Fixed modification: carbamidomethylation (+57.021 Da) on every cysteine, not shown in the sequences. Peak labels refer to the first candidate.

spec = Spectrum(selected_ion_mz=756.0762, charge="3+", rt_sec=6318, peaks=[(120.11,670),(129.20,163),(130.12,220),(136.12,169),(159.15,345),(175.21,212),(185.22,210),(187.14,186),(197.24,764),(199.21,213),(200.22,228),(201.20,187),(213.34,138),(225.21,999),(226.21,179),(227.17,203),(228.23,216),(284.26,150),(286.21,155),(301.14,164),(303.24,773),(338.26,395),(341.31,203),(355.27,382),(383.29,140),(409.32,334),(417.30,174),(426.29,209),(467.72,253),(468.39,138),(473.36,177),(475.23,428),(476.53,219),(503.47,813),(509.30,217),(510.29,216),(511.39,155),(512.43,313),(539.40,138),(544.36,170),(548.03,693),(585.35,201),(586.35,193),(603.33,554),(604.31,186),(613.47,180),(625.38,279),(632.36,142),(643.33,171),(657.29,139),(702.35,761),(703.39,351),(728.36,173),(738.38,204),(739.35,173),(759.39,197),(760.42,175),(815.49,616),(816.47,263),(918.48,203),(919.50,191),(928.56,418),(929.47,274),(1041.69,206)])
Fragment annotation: 175.21 -> y(1)+, 303.24 -> y(2)+, 475.23 -> y(4)+, 603.33 -> y(5)+, 702.35 -> y(6)+, 815.49 -> y(7)+, 928.56 -> y(8)+, 1041.69 -> y(9)+, 225.21 -> b(2)+, 338.26 -> b(3)+, 409.32 -> b(4)+, 625.38 -> b(6)+, 512.43 -> b(10)++, 548.03 -> b(11)++, 286.21 -> y(2)-NH3+, 585.35 -> y(5)-H2O+, 503.47 -> b(10)-H2O++, 197.24 -> a(2)+, 613.47 -> b(12)++ or y(11)-H2O++, 604.31 -> y(5)+ iso1, 703.39 -> y(6)+ iso1, 816.47 -> y(7)+ iso1
Top hit: (+26.02)-VVIATDEPTAAMLLLVQGDQR
Confidence: high, 85%
Modifications: an acetaldehyde adduct on the N-terminus | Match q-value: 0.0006 | Precursor neutral mass: 2265.207 Da

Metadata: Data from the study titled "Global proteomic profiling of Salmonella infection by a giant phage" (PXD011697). The material is from Salmonella phage SPN3US. The sample: material: cells; medium: M9CA medium with glucose. Enzymatic digestion was performed using trypsin. Instrument = Orbitrap Fusion Lumos. MS2 resolution: low (0.5 m/z tolerance).